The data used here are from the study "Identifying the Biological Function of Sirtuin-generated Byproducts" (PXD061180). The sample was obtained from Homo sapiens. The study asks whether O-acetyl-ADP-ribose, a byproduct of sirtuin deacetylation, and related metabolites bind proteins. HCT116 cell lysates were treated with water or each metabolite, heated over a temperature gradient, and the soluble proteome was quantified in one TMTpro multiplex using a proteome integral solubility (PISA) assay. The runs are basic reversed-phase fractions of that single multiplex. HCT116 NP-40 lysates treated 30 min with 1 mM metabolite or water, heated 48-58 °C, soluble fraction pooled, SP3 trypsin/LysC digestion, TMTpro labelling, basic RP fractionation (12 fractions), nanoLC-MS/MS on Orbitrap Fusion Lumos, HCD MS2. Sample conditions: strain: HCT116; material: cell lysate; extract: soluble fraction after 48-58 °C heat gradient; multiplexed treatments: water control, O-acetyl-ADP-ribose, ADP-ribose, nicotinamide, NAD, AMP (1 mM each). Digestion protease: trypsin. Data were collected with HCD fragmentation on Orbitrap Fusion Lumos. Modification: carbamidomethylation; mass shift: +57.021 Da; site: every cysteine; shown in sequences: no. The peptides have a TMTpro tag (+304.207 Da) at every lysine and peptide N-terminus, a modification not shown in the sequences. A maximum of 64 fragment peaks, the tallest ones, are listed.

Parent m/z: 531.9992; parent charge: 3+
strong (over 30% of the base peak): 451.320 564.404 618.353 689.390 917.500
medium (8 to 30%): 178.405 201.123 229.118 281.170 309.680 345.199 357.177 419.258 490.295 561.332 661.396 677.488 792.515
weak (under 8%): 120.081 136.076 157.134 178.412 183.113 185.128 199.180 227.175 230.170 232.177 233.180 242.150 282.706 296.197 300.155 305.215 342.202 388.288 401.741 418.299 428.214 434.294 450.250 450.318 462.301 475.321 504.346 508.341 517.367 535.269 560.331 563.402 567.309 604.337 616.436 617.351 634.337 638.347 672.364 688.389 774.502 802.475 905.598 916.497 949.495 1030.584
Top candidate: NAAGALDLLK
Estimated confidence: very high, 99%
Other contenders: none found
Modifications: only the fixed ones; Formula: C59[13C]14H126N14[15N]4O20; Theoretical neutral mass: 1592.9747 Da; Precursor error: +0.7 ppm; Matched intensity: 82%; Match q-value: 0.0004; Order not fixed by the main ion series: none
Assignments: y1 = 451.320 | b5 = 689.390 | b4 = 618.353 | b7 = 917.500 | y2 = 564.404 | b3 = 561.332 | b2 = 490.295 | y4 = 792.515 | y3 = 677.488 | int LD = 229.118 | b1 = 419.258 | int LD-CO = 201.123 | a5 = 661.396 | int GALD = 357.177 | b8 = 1030.584 | b6 = 802.475 | int ALD = 300.155 | cleaved tag = 305.215 | int LL-CO = 199.180 | int AL-CO = 157.134 | int GAL = 242.150 | int AL = 185.128 | y2²⁺ = 282.706 | a2 = 462.301 | int LDL = 342.202 | b5-NH3 = 672.364 | y5 = 905.598 | y4-H2O = 774.502 | y1-NH3 = 434.294 | int LL = 227.175